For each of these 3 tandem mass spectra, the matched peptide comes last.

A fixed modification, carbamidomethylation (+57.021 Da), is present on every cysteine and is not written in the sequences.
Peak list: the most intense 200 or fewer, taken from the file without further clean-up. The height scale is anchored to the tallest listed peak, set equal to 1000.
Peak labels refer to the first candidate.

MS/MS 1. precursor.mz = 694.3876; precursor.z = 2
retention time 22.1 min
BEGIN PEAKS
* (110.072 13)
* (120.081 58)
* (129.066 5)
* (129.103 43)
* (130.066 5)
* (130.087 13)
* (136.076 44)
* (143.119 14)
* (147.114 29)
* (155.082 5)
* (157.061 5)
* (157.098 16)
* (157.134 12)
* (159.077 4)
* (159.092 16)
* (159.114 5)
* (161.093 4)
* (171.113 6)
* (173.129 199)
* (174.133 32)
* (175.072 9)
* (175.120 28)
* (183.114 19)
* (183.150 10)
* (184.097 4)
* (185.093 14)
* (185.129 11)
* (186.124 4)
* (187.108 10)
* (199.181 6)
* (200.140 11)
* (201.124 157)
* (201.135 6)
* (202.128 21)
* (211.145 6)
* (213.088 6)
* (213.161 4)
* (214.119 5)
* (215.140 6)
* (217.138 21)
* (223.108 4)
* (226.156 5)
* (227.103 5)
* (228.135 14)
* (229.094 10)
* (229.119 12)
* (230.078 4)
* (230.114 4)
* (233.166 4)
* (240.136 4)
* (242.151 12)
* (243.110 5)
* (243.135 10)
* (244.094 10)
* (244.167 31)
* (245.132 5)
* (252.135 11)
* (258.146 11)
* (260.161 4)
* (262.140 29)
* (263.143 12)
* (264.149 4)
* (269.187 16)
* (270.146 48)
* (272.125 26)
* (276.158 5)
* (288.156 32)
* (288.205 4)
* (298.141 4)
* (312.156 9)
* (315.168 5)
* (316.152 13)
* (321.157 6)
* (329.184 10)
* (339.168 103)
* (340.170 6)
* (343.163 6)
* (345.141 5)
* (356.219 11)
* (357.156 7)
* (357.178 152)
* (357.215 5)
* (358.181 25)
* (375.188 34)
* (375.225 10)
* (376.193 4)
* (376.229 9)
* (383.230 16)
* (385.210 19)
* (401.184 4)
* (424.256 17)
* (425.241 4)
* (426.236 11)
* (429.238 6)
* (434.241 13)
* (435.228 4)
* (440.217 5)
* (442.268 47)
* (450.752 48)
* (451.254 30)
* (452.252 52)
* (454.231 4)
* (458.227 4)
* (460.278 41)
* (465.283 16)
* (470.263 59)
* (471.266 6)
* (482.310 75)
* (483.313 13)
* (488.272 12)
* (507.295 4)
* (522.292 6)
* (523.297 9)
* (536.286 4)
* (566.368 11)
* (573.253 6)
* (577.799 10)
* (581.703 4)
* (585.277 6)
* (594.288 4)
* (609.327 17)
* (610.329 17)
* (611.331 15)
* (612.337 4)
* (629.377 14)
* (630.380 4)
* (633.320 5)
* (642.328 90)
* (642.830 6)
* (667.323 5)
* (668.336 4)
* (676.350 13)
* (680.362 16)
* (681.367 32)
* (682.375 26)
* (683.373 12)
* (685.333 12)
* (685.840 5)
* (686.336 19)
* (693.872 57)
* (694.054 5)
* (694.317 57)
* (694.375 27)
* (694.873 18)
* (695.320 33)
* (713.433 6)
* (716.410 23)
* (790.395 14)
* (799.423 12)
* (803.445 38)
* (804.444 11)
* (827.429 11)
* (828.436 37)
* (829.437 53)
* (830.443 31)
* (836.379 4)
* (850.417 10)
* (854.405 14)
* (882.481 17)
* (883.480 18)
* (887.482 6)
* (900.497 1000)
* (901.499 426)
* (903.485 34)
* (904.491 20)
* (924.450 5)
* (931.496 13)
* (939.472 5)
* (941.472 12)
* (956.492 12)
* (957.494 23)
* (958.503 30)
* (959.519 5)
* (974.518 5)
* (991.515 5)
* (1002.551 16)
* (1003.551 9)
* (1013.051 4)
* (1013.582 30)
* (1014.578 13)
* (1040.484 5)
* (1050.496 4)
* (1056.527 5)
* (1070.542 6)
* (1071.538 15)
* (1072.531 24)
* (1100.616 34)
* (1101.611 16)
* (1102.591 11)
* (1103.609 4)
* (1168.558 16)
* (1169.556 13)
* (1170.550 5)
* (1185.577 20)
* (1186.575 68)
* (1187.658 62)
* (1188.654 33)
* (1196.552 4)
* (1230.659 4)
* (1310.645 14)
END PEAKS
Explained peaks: y1 +R at 175.120, y2 +L at 288.205, y4 +PP at 482.310, y5 +F at 629.377, y6 +S at 716.410, y7 +S at 803.445, y8 +P at 900.497, y8^2 at 450.752, y9 +I at 1013.582, y9^2 at 507.295, y10 +S at 1100.616, b2 +SL at 201.124, b3 +S at 288.156, b4 +S at 375.188, b5 +I at 488.272, y4-17 at 465.283, y8-18 at 882.481, b2-18 at 183.114, b3-18 at 270.146, b4-18 at 357.178, b5-18 at 470.263, a2 at 173.129, a3 at 260.161, a5 at 460.278, internal SS-18 at 157.061, internal PS-28 at 157.098, internal SS at 175.072, internal IP-28 at 183.150, internal PS at 185.093, internal IP at 211.145, internal FP at 245.132, internal PSS at 272.125, internal SSIP at 385.210, Imm-F at 120.081, a2 13C at 174.133, b2 13C at 202.128, b4-18 13C at 358.181, b4 13C at 376.193, y8^2 13C at 451.254, b5-18 13C at 471.266, y4 13C at 483.313, y5 13C at 630.380, y7 13C at 804.444, y8-18 13C at 883.480, y8 13C at 901.499, y9 13C at 1014.578, y10 13C at 1101.611
Sequence: SLSSIPSSFPPLR [0.99]
Formula: C63H102N16O19 | Monoisotopic mass: 1386.7507 Da

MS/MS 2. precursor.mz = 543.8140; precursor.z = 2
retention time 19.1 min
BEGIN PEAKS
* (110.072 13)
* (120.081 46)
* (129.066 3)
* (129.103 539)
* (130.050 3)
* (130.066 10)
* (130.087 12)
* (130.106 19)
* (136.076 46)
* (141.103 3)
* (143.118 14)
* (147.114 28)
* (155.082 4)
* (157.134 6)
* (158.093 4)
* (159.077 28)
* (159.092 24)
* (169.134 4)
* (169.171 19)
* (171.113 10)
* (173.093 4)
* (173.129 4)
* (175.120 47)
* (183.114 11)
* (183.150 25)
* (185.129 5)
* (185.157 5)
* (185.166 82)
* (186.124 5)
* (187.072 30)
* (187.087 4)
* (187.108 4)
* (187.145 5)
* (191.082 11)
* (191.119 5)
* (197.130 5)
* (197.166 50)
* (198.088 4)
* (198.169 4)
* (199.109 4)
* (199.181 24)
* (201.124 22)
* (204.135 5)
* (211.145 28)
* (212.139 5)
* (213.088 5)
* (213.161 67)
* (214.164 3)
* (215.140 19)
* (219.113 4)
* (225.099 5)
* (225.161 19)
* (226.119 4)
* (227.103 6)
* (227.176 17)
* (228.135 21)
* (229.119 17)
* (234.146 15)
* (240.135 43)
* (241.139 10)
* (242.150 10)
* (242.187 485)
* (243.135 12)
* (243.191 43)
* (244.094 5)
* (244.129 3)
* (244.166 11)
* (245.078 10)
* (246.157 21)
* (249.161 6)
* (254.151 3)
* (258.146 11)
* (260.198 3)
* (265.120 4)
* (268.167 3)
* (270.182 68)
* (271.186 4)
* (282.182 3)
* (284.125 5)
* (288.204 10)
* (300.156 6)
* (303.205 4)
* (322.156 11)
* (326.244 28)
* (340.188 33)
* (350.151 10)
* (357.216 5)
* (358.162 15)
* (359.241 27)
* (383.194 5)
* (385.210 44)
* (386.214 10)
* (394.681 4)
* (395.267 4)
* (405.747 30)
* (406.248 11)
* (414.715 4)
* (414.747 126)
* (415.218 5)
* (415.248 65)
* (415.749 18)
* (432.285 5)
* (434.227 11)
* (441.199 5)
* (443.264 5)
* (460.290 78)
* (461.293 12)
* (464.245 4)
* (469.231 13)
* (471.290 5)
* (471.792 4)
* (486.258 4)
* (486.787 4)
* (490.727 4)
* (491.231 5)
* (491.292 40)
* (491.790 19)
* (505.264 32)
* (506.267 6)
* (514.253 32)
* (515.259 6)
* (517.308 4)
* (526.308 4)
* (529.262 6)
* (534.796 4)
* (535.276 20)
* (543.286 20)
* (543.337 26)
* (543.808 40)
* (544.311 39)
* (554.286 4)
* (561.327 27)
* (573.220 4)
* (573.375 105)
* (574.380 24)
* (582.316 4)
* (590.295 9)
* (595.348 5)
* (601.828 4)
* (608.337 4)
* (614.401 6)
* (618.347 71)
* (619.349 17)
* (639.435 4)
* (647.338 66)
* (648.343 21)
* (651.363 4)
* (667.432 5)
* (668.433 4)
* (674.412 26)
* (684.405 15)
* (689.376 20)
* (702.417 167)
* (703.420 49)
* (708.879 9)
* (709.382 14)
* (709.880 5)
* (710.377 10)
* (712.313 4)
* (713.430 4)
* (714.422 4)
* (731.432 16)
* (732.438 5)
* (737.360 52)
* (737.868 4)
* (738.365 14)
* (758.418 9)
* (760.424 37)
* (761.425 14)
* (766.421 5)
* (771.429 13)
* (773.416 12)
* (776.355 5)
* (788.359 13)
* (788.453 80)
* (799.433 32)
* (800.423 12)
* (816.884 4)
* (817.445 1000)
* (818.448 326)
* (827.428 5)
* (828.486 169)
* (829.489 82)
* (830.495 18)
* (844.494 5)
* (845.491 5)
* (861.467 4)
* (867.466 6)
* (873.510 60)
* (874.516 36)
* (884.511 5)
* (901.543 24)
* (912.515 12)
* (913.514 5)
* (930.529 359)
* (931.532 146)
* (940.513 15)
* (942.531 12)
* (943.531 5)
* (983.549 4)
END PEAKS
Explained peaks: y1 +R at 175.120, y2 +L at 288.204, y3 +A at 359.241, y4 +T at 460.290, y5 +I at 573.375, y6 +E at 702.417, b2 +AL at 185.129, b4 +EA at 385.210, b5 +E at 514.253, b9 at 912.515, y1-17 at 158.093, y4-17 at 443.264, y6-18 at 684.405, a2 at 157.134, a4 at 357.216, a5 at 486.258, a9 at 884.511, b4 13C at 386.214, y4 13C at 461.293, b5 13C at 515.259, y5 13C at 574.380, y6 13C at 703.420, b9 13C at 913.514
Sequence: ALEAEITALR [0.90]; GSLPLLAAESK at M+1 [0.05]
Formula: C47H83N13O16 | Monoisotopic mass: 1085.6081 Da
Likely also present: DALNIETAIK (2+, m/z 544.31): y1 at 147.114, b2 at 187.072, y2 at 260.198, b3 at 300.156, y4 at 432.285, y5 at 561.327, y6 at 674.412, y7 at 788.453, y8 at 901.543

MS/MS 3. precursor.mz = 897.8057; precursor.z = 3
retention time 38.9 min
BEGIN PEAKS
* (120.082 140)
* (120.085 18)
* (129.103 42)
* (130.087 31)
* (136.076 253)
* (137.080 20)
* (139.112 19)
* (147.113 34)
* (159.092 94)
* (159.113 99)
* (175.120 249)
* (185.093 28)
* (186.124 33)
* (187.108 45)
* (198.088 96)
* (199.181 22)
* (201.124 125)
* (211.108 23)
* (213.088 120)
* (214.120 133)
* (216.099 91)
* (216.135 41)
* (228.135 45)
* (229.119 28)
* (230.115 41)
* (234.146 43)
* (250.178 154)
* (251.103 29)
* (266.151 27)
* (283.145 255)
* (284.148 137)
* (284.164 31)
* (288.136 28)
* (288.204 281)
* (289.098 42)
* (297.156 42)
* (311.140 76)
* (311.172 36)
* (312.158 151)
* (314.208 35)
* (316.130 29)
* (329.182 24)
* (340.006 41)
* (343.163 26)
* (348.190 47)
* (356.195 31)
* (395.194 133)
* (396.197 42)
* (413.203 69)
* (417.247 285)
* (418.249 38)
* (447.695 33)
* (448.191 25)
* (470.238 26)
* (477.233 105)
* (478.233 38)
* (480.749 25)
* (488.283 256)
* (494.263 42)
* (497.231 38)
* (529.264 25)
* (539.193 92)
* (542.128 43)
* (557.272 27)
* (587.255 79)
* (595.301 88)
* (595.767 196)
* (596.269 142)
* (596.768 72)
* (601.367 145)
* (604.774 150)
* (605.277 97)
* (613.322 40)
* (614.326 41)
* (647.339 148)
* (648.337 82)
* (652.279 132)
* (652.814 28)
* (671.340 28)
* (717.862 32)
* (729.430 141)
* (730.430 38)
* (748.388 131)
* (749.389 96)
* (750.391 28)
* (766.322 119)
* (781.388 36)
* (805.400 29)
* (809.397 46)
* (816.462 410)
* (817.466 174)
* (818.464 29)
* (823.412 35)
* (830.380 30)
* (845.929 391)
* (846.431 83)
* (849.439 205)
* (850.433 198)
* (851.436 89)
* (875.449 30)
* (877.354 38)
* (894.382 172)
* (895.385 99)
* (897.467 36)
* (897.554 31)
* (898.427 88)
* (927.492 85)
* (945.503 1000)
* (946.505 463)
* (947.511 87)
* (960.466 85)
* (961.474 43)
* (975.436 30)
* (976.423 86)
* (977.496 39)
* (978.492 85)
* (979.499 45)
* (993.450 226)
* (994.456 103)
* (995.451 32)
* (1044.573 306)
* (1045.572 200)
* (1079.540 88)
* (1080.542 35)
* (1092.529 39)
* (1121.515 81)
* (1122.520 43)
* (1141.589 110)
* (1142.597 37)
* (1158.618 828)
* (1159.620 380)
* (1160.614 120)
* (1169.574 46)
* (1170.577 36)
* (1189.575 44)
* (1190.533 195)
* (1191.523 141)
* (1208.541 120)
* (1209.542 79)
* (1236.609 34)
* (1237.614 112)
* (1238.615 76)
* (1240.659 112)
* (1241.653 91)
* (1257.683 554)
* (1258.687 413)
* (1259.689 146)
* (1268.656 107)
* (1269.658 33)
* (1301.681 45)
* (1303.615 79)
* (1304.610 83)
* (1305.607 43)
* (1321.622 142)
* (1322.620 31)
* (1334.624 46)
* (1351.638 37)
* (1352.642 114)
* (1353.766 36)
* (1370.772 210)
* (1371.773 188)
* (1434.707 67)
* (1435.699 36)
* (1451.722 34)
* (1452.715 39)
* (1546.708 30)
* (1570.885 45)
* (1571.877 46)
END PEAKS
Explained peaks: y1 +R at 175.120, y2 +I at 288.204, y3 +E at 417.247, y4 +A at 488.283, y5 +L at 601.367, y6 +Q at 729.430, y7 +S at 816.462, y8 +E at 945.503, y9 +V at 1044.573, y10 +N at 1158.618, y11 +V at 1257.683, y12 +I at 1370.772, y14 +SL at 1570.885, b2 +YS at 251.103, b4 +CQ at 539.193, b5 +L at 652.279, b6 +N at 766.322, b7 +Q at 894.382, b8 +V at 993.450, b9 +Q at 1121.515, b10 +S at 1208.541, b11 +L at 1321.622, b12 +I at 1434.707, y8-18 at 927.492, y10-17 at 1141.589, y11-17 at 1240.659, b7-17 at 877.354, b8-18 at 975.436, b8-17 at 976.423, b10-18 at 1190.533, b11-18 at 1303.615, b11-17 at 1304.610, internal VN-28 at 186.124, internal QS-18 at 198.088, internal SL at 201.124, internal VE-18 at 211.108, internal VN at 214.120, internal QS at 216.099, internal LN at 228.135, internal VE at 229.119, internal CQ at 289.098, internal QSL-18 at 311.172, internal SLI at 314.208, internal QSL at 329.182, internal NVE at 343.163, internal QLN at 356.195, internal NQVQ at 470.238, Imm-Y at 136.076, Imm-Y 13C at 137.080, y3 13C at 418.249, y6 13C at 730.430, y7 13C at 817.466, y7 13C2 at 818.464, b7 13C at 895.385, y8 13C at 946.505, y8 13C2 at 947.511, b8 13C at 994.456, b8 13C2 at 995.451, y9 13C at 1045.572, b9 13C at 1122.520, y10-17 13C at 1142.597, y10 13C at 1159.620, y10 13C2 at 1160.614, b10 13C at 1209.542, y11-17 13C at 1241.653, y11 13C at 1258.687, y11 13C2 at 1259.689, b11-17 13C at 1305.607, b11 13C at 1322.620, y12 13C at 1371.773, b12 13C at 1435.699, y14 13C at 1571.877
Sequence: YSCQLNQVQSLIVNVESQLAEIR [0.90]
Formula: C115H191N33O39S | Monoisotopic mass: 2690.3698 Da
Likely also present: YFPDVTVTWEVDGTTQTTGIENSK (3+, m/z 896.77): y1 at 147.113, y2 at 234.146, b2 at 311.140, y3 at 348.190, y4 at 477.233, y6 at 647.339, y7 at 748.388, y8 at 849.439, y9 at 977.496, y12 at 1236.609, y13 at 1351.638

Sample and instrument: Protein cleavage by trypsin. Recorded with HCD fragmentation (instrument: Orbitrap Fusion Lumos).